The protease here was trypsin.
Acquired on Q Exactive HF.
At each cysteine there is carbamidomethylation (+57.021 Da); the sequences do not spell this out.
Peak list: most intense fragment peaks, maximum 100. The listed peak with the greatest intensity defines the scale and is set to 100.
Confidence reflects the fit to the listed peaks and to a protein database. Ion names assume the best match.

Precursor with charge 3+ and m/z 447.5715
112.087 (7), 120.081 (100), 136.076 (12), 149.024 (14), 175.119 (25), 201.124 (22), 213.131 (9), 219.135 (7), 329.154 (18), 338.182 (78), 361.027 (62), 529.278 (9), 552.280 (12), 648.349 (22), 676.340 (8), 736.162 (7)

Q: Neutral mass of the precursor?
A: Neutral mass = 3 × (m/z − 1.00728) = 1339.693 Da.

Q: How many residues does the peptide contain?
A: 11 residues in total.

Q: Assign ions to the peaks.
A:
y1	175.12
y2	338.18
y4	552.28
b3	329.15
b5	529.28
b6	676.34
a6	648.35
internal VT	201.12
immonium R-NH3	112.09
immonium F	120.08
immonium Y	136.08

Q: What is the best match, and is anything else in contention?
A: RGDVTFIVDYR, probability 0.99